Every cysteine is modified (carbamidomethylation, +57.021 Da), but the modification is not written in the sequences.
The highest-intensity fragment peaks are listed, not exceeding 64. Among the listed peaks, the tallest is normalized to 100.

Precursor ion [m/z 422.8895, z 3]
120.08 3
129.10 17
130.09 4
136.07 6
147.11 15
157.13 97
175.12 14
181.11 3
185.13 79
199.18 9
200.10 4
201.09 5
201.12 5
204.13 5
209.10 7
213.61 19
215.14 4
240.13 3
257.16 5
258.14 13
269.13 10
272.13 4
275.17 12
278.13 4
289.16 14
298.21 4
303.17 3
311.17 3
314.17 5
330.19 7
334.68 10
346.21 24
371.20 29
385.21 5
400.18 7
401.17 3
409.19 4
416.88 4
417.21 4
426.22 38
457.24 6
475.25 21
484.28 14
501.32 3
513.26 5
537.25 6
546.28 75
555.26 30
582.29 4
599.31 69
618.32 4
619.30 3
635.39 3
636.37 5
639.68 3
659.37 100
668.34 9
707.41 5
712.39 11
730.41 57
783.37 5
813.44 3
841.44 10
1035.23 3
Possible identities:
- RVDIDIEHNR (confident, 99%)
Modifications: none; Elemental formula: C52H87N19O18; Calculated mass: 1265.6476 Da; Precursor error: -0.8 ppm; Backbone bonds with an ion: 7 of 9; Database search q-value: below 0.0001; Protein's organism: Caenorhabditis elegans; Order not shown by the fragments: R1-D3
Ions assigned:
120.08 3 b2-NH3 2+
129.10 17 ?
130.09 4 ?
136.07 6 ?
147.11 15 ?
157.13 97 ?
175.12 14 y1
181.11 3 ?
185.13 79 ?
199.18 9 ?
200.10 4 ?
201.09 5 ?
201.12 5 ?
204.13 5 ?
209.10 7 ?
213.61 19 y3 2+
215.14 4 ?
240.13 3 ?
257.16 5 ?
258.14 13 ?
269.13 10 y4-H2O 2+
272.13 4 ?
275.17 12 ?
278.13 4 y4 2+
289.16 14 y2
298.21 4 ?
303.17 3 ?
311.17 3 ?
314.17 5 ?
330.19 7 ?
334.68 10 y5 2+
346.21 24 ?
371.20 29 b3
385.21 5 ?
400.18 7 ?
401.17 3 ?
409.19 4 y3-NH3
416.88 4 precursor-H2O 3+
417.21 4 precursor-NH3 3+
426.22 38 y3
457.24 6 ?
475.25 21 ?
484.28 14 b4
501.32 3 ?
513.26 5 ?
537.25 6 y4-H2O
546.28 75 ?
555.26 30 y4
582.29 4 b5-NH3
599.31 69 b5
618.32 4 ?
619.30 3 ?
635.39 3 ?
636.37 5 ?
639.68 3 ?
659.37 100 ?
668.34 9 y5
707.41 5 ?
712.39 11 b6
730.41 57 ?
783.37 5 y6
813.44 3 a7
841.44 10 b7
1035.23 3 ?

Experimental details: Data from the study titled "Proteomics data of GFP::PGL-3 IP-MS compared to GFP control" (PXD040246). Sample source (organism): Caenorhabditis elegans. Protease for the digest: trypsin. The spectra come from Orbitrap Exploris 480, and fragmentation was by HCD.